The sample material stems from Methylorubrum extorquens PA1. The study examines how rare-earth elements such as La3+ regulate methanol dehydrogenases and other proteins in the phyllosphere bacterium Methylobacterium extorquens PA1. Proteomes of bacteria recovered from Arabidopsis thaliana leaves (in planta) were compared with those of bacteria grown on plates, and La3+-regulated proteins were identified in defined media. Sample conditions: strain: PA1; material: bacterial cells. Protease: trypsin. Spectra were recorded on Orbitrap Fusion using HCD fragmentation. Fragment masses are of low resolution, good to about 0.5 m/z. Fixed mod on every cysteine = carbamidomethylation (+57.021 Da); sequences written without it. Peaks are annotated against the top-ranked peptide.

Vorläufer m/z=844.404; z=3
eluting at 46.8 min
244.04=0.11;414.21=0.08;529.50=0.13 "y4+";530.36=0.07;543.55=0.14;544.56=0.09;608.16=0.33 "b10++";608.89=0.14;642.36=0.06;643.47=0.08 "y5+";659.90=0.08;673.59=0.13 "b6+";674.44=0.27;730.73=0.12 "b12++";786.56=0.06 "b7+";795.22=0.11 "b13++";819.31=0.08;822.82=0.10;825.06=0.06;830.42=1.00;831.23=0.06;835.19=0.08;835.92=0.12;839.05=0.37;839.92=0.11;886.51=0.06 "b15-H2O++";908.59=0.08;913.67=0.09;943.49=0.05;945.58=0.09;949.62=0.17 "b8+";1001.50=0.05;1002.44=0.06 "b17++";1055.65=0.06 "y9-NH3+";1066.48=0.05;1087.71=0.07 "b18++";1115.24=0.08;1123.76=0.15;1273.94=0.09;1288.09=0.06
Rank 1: TREGNDLYHEMIESNVNK[Carbamyl]NPK, probability 0.85
PTMs: carbamylation on K18
Bonds covered: 9 of 20
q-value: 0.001
Stretches of unproven order: T1-D6, H9-E10, M11-I12, S14-V16, N19-K21